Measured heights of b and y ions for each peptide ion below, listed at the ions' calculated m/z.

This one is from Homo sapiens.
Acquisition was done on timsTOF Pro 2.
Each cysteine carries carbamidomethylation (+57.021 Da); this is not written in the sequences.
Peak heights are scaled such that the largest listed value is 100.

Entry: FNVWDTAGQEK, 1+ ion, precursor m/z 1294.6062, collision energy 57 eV
461.235 40 y4+
532.273 100 y5+
633.320 75 y6+
662.293 23 b5+
748.347 44 y7+
763.341 11 b6+
834.378 26 b7+
891.400 25 b8+
934.427 31 y8+
1019.458 87 b9+
1033.495 27 y9+
1148.501 40 b10+

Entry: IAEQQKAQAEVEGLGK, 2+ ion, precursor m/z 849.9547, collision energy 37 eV
374.240 44 y4+
442.230 89 b4+
503.282 32 y5+
570.288 43 b5+
698.383 100 b6+
731.393 55 y7+
769.420 48 b7+
802.430 37 y8+
897.479 75 b8+
930.489 14 y9+
968.516 13 b9+
1001.526 31 y10+
1097.559 43 b10+
1129.621 12 y11+
1196.627 58 b11+
1257.680 70 y12+
1325.670 26 b12+

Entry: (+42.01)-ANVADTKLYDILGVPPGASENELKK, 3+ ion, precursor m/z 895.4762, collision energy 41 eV
327.166 20 b3+
398.203 20 b4+
513.230 17 b5+
536.785 28 y10++
567.277 30 b10++
585.312 100 y11++
614.278 21 b6+
623.819 23 b11++
680.361 23 b12++
708.872 26 b13++
758.406 34 b14++
760.420 10 y6+
776.441 22 y15++
847.452 30 y7+
855.457 22 b8+
855.459 14 b16++
918.489 17 y8+
975.511 15 y9+
1018.520 19 b9+
1036.075 24 y19++
1072.563 22 y10+
1133.547 35 b10+
1144.113 19 y21++
1169.616 42 y11+
1179.631 26 y22++
1246.631 16 b11+
1325.706 17 y13+
1359.715 15 b12+
1416.737 10 b13+
1515.805 20 b14+

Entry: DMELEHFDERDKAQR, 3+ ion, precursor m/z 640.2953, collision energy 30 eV
376.117 19 b3+
387.222 35 y6++
451.744 62 y7++
489.201 11 b4+
502.310 19 y4+
582.791 19 y9++
617.337 15 y5+
651.321 74 y10++
715.842 16 y11++
755.303 10 b6+
772.384 45 y12++
836.906 100 y13++
902.480 30 y7+
1017.398 24 b8+
1146.441 14 b9+

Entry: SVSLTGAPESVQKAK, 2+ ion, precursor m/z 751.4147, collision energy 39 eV
274.140 100 b3+
346.245 50 y3+
387.224 10 b4+
474.303 25 y4+
488.271 51 b5+
545.293 71 b6+
573.372 50 y5+
616.330 33 b7+
660.404 45 y6+
789.446 50 y7+
842.425 26 b9+
886.499 98 y8+
957.536 28 y9+
1014.558 89 y10+
1028.526 11 b11+
1115.605 82 y11+
1156.584 22 b12+
1315.722 40 y13+
1355.717 19 b14+

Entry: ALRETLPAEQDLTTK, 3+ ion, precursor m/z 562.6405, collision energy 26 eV
248.160 9 y2+
286.164 8 b5++
341.230 8 b3+
342.706 29 b6++
349.208 11 y3+
353.193 11 y6++
391.232 9 b7++
417.714 15 y7++
426.751 14 b8++
462.292 3 y4+
470.272 7 b4+
491.272 11 b9++
501.759 72 y9++
555.301 8 b10++
558.301 11 y10++
571.320 35 b5+
577.319 10 y5+
612.815 5 b11++
669.357 4 b12++
684.404 100 b6+
705.378 27 y6+
751.396 7 y13++
781.457 5 b7+
807.938 8 y14++
834.420 25 y7+
852.494 35 b8+
905.457 46 y8+
981.536 4 b9+
1002.510 14 y9+

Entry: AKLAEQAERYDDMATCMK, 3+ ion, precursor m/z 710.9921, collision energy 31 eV
200.139 57 b2+
313.223 24 b3+
384.261 27 b4+
438.184 81 y3+
513.303 46 b5+
610.269 30 y5+
638.320 53 b11++
641.362 58 b6+
695.833 64 b12++
741.309 100 y6+
745.807 80 y12++
841.441 12 b8+
847.396 48 b15++
856.336 36 y7+
874.358 63 y14++
909.876 92 y15++
927.411 74 b16++
966.418 63 y16++
992.932 61 b17++
997.543 41 b9+
1134.426 78 y9+

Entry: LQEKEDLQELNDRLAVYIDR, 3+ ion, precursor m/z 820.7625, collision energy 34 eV
371.193 41 b3+
425.245 20 y7++
503.296 34 y8++
566.293 6 y4+
628.330 41 b5+
665.362 25 y5+
736.399 55 y6+
738.894 25 y12++
743.357 25 b6+
802.923 39 y13++
806.402 21 b13++
856.441 32 b7+
859.465 61 y14++
862.944 54 b14++
981.500 100 y16++
984.500 45 b8+
1045.547 44 y17++
1086.071 18 b18++
1110.069 44 y18++
1113.542 16 b9+
1143.584 53 b19++
1174.098 36 y19++

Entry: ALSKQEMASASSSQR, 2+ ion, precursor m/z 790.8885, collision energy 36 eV
390.210 51 y3+
400.255 70 b4+
528.314 43 b5+
564.274 43 y5+
635.311 49 y6+
657.357 11 b6+
722.343 61 y7+
788.397 100 b7+
793.380 25 y8+
859.434 15 b8+
924.420 40 y9+
946.466 12 b9+
1053.463 94 y10+
1181.521 60 y11+
1396.649 90 y13+

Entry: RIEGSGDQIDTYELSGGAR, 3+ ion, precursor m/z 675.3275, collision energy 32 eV
246.156 15 y2+
270.192 28 b2+
303.178 16 y3+
345.182 19 y7++
358.172 13 b7++
360.199 23 y4+
399.235 16 b3+
422.201 24 b8++
447.231 40 y5+
478.743 19 b9++
534.751 15 y10++
536.257 19 b10++
543.289 33 b5+
560.315 98 y6+
586.781 45 b11++
600.310 18 b6+
655.323 26 y12++
668.312 25 b12++
689.358 65 y7+
715.337 48 b7+
732.834 37 b13++
789.376 26 b14++
832.892 20 b15++
843.396 100 b8+
852.421 49 y8+
953.469 42 y9+
956.480 23 b9+
1068.496 15 y10+
1071.506 14 b10+
1172.554 18 b11+
1181.580 12 y11+
1335.618 13 b12+
1464.660 19 b13+

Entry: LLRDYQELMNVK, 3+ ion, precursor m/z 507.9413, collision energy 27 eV
246.181 17 y2+
360.224 17 y3+
395.216 89 b6++
459.738 45 b7++
491.265 19 y4+
498.303 83 b4+
604.349 94 y5+
648.324 43 y10++
661.367 33 b5+
688.356 62 b11++
704.866 72 y11++
733.391 100 y6+
789.425 77 b6+
861.450 32 y7+
918.468 32 b7+
1024.513 8 y8+
1031.552 12 b8+